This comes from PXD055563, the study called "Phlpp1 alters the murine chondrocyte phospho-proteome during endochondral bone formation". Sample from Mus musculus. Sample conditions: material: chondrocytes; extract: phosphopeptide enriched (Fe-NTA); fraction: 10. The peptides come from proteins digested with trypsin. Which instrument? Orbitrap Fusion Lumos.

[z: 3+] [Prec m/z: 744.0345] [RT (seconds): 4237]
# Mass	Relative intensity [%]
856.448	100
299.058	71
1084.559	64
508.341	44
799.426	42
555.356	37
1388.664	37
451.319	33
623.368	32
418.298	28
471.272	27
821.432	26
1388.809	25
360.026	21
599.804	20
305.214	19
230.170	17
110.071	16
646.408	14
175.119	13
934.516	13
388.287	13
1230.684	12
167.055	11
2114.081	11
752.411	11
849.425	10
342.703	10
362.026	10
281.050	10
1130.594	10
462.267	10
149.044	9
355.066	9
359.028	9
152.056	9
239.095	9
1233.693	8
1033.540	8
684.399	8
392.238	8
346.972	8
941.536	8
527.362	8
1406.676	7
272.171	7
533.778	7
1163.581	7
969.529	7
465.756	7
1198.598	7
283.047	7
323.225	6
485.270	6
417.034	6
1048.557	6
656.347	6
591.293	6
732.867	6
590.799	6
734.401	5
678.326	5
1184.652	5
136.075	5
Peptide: [TMTpro]-LHEDGIDNLS[Phospho]EDGK[TMTpro]
Confidence: confident, 99%
Formula: C79[13C]14H151N20[15N]4O36P
Precursor mass error: +0.2 ppm
Backbone bonds with an ion: 13 of 13
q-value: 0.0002
Protein match: tRNA pseudouridine synthase Pus10 (Pus10, Q9D3U0)
Position in protein: 73-86
Order not fixed by the main ion series: none
Matched peaks: 110.071 Imm-H, 305.214 whole tag, 342.703 b3++, 418.298 b1, 451.319 y1, 485.270 b6++, 508.341 y2, 527.362 a2, 533.778 b7-H2O++, 555.356 b2, 590.799 b8-H2O++, 591.293 b8-NH3++, 599.804 b8++, 623.368 y3, 656.347 b9++, 684.399 b3, 734.401 y4-H2O, 752.411 y4, 799.426 b4, 821.432 y5-H3PO4, 856.448 b5, 934.516 y6-H3PO4, 941.536 a6, 969.529 b6, 1048.557 y7-H3PO4, 1084.559 b7, 1163.581 y8-H3PO4, 1198.598 b8